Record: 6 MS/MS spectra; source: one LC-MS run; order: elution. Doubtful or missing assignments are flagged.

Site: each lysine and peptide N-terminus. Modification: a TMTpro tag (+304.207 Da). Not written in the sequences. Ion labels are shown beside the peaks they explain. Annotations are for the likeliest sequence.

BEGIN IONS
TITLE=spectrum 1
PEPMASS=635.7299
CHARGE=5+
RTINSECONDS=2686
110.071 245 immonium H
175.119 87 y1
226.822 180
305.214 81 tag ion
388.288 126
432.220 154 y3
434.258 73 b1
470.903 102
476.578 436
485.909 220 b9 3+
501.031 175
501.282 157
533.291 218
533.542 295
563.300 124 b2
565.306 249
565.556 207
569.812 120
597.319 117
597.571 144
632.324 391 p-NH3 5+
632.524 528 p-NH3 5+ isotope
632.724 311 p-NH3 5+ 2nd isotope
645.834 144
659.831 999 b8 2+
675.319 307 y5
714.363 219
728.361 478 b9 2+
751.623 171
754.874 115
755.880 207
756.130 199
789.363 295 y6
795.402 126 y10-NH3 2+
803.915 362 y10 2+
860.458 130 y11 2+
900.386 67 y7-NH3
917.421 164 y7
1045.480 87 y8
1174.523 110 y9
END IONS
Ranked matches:
#1 EELERENNHLKEQQNGWQER [99%]
Precursor mass error: +1.0 ppm

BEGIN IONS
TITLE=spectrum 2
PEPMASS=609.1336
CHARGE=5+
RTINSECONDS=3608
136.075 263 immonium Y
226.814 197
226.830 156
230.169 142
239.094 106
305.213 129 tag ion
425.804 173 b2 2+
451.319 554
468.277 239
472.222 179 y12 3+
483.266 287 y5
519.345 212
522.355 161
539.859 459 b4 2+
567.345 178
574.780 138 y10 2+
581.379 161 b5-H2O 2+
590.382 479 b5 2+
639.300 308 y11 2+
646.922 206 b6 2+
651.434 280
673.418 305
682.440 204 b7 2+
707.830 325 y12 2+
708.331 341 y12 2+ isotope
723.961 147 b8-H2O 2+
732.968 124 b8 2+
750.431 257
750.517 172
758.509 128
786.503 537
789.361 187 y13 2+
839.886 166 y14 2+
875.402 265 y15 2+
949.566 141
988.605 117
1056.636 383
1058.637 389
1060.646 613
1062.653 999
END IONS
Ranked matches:
#1 KILDTLATYHEQHRDEPGPGR [99%]
Precursor mass error: -0.8 ppm

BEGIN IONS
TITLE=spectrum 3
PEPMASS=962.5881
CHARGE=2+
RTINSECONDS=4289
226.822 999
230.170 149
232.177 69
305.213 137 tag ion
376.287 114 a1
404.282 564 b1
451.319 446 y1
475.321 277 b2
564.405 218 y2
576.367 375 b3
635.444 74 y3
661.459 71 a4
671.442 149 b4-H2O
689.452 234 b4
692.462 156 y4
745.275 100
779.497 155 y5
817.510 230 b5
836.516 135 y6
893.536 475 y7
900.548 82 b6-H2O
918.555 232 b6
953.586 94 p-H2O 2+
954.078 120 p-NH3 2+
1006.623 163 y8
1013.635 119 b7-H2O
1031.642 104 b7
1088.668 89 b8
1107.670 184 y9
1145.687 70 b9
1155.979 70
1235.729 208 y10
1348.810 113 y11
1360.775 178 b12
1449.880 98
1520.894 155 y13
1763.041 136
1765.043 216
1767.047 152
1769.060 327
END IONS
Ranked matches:
#1 VATIQTLGGSGALK [99%]
Precursor mass error: -1.7 ppm

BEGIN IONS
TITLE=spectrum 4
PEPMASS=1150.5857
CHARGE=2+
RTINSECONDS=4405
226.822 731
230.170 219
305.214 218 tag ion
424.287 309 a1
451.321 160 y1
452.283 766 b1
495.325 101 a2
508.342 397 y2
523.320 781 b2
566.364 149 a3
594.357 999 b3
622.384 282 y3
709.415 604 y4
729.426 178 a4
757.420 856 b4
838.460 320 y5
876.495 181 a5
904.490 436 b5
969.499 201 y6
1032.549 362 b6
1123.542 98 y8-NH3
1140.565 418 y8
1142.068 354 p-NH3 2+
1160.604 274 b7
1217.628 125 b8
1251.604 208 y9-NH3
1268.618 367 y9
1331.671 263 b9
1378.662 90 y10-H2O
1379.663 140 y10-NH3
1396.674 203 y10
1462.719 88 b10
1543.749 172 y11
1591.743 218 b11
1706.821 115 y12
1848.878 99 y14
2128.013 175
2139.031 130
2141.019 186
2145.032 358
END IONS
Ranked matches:
#1 FAAYFQQGNMESNGK [99%]
Precursor mass error: +0.7 ppm

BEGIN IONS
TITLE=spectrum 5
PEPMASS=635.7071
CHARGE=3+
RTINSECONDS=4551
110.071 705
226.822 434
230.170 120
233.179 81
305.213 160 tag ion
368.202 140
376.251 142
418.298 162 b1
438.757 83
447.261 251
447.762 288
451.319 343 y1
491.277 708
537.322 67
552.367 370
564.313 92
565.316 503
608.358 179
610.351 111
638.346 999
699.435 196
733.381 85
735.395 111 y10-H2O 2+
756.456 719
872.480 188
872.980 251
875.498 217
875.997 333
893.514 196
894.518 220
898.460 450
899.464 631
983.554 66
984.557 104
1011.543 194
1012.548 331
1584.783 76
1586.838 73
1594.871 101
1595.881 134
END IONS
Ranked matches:
#1 IVGYDEIFGRK [60%]
Probable second peptide in the scan: ADFPYLHGFTK/3 at m/z 635.36, with 491.277 (b2); 552.367 (y2); 638.346 (b3); 699.435 (y3); 756.456 (y4); 893.514 (y5); 898.460 (b5); 1011.543 (b6)

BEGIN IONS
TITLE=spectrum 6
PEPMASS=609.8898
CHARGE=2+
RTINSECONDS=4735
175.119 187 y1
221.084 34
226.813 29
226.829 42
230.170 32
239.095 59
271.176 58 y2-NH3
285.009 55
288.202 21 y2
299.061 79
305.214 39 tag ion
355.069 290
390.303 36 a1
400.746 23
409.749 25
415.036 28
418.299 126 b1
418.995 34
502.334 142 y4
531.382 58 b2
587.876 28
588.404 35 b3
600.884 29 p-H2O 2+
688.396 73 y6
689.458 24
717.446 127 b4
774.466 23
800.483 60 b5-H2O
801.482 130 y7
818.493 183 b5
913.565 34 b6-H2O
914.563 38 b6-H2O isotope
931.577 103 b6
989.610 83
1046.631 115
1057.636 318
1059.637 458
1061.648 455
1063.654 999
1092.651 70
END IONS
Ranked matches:
#1 LLGETLLR [99%]
Precursor mass error: -1.4 ppm

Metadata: Cleavage enzyme: trypsin. MS/MS acquired on Orbitrap Fusion Lumos.